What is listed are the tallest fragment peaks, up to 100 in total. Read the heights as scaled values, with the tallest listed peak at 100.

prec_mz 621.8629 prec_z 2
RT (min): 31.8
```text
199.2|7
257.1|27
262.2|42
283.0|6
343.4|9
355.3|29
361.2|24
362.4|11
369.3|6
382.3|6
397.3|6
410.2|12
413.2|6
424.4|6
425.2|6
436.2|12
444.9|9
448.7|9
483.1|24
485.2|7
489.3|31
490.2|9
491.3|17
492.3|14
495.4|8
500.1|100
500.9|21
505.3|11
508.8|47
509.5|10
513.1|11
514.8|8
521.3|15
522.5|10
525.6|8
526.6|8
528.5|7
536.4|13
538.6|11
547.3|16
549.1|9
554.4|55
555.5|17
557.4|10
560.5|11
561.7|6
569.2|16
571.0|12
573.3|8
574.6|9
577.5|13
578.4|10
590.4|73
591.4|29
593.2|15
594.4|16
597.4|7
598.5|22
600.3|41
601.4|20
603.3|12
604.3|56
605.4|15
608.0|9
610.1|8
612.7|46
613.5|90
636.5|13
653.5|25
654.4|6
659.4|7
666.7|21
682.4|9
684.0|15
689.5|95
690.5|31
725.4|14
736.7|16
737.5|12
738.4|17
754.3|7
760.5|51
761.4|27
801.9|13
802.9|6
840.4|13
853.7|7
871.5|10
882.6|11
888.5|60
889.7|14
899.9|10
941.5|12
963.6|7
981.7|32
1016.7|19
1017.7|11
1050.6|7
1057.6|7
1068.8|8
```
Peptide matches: {"IIQQAVTQVSR": "almost certain"}
PTMs: none | Elemental formula: C53H95N17O17 | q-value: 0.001 | Observed mass: 1241.711 Da | Stretches of unproven order: none
Peak identities: y2+ +SR (262.2), y3+ +V (361.2), y4+ +Q (489.3), y5+ +T (590.4), y6+ +V (689.5), y7+ +A (760.5), y8+ +Q (888.5), y8++ (444.9), y9+ +Q (1016.7), y9++ (508.8), b3+ +IIQ (355.3), b5+ +QA (554.4), b6+ +V (653.5), b8+ +TQ (882.6), b9+ +V (981.7), b10+ +S (1068.8), y8-NH3+ (871.5), b5-H2O+ (536.4), b9-H2O+ (963.6), b10-H2O+ (1050.6), a2+ (199.2), prec-H2O++ (612.7), y4+ isotope (490.2), b5+ isotope (555.5), y5+ isotope (591.4), b6+ isotope (654.4), y6+ isotope (690.5), y7+ isotope (761.4), y8+ isotope (889.7), y9+ isotope (1017.7)

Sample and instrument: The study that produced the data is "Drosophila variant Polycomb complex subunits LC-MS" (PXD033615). The biological source of the sample is Drosophila melanogaster. Experimental condition: material: embryo nuclear extract; time: 12 to 24 h embryos; treatment: bait Jarid2; genotype: BioTAP-tagged transgenic line; method: BioTAP-XL affinity purification. Protease used: trypsin. MS2 fragmentation method: CID. Fragment m/z values are accurate only to about 0.5.